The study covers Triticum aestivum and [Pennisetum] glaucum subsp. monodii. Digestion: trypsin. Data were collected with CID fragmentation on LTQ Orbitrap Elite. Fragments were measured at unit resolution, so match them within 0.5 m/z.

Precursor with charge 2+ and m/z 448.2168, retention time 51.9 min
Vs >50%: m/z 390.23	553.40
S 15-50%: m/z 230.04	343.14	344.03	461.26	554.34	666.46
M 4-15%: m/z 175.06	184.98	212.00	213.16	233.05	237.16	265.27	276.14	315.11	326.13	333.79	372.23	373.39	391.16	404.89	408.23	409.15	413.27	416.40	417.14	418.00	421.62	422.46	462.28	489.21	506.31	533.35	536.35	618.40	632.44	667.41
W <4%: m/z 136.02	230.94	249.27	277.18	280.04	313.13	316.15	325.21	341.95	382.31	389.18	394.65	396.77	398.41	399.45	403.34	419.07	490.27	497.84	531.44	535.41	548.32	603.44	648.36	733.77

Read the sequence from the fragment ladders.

The precursor is at m/z 448.2168, its charge is 2+, and its neutral mass is 894.419 Da.

In the y series, reading runs from the C-terminus and begins at water plus a proton (19.018):
y1 175.06: +156.04 = R
y2 276.14: +101.08 = T
y3 390.23: +114.09 = N
y4 553.40: +163.17 = Y
y5 666.46: +113.06 = L/I
Last y -> MH+ (whole peptide): 228.97 = a gap (could be D + N, or K/Q + T, in either order)

b series, reading in from the N-terminus, initial value a proton (1.007):
b2 230.04: +229.03 = a gap (could be D + N, or K/Q + T, in either order)
b3 343.14: +113.10 = L/I
b4 506.31: +163.17 = Y
What is left from the last b ion to MH+ less water: 371.11 = unidentified residues

These steps get as far as [gap 229.03]LYNTR, leaving the gaps open. Any L could be I.

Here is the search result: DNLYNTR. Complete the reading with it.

229.03 = DN (calculated 229.070)
Peptide mass: 894.420 Da (calculated).

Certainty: confident
Assigned peaks:
136.02 → imm. Y
175.06 → y1+
212.00 → b2-H2O+
230.04 → b2+
276.14 → y2+
315.11 → a3+
326.13 → b3-NH3+
333.79 → y5++
343.14 → b3+
372.23 → y3-H2O+
390.23 → y3+
391.16 → y3+ isotope
489.21 → b4-NH3+
490.27 → b4-NH3+ isotope
506.31 → b4+
553.40 → y4+
554.34 → y4+ isotope
648.36 → y5-H2O+
666.46 → y5+
667.41 → y5+ isotope